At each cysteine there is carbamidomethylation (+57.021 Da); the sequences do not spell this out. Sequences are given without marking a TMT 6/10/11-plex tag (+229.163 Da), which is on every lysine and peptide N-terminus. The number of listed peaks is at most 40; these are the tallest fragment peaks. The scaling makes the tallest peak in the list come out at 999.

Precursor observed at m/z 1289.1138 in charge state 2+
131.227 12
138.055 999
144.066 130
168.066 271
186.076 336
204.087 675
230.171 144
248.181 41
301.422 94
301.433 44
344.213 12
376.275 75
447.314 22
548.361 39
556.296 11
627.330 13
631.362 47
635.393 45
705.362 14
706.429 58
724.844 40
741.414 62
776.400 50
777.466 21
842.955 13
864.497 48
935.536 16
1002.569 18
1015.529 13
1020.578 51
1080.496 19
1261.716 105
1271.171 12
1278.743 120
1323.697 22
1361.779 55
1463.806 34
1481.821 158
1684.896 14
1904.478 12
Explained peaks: 376.275 [y1 +K], 447.314 [y2 +A], 548.361 [y3 +T], 635.393 [y4 +S], 706.429 [y5 +A], 777.466 [y6 +A], 864.497 [y7 +S], 935.536 [y8 +A], 344.213 [b1 +N], 556.296 [b4-NH3], 627.330 [b5-NH3], 138.055 [oxonium HexNAc fragment], 144.066 [oxonium HexNAc fragment], 168.066 [oxonium HexNAc-2H2O], 186.076 [oxonium HexNAc-H2O], 204.087 [oxonium HexNAc], 741.414 [Y1++], 842.955 [Y2++], 1278.743 [Y0], 1481.821 [Y1], 1684.896 [Y2], 230.171 [tag ion]
Call: N[Glycan:HexNAc4Hex3]ASAASTAK, high
Chemical formula: C98[13C]8H179N17[15N]2O53 | Mass error: +1.0 ppm | Source protein: Laminin subunit beta-2 (Lamb2, Q61292) | Residues: 1250-1258 | Species: Mus musculus | Order not fixed by the main ion series: none

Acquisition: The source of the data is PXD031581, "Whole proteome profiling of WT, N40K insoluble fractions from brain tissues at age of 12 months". The sample material stems from Mus musculus. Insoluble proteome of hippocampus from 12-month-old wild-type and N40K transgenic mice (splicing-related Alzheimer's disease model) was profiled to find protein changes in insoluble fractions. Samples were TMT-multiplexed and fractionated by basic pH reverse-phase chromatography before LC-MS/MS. Recorded for this sample: run type: fraction series; material: hippocampus; time: 12 months of age; extract: RIPA-insoluble fraction (8 M urea, 2% SDS); tmt mix: wild type and N40K transgenic; fraction: 35. The digest was prepared with trypsin. Spectra from Q Exactive HF, fragmentation method HCD.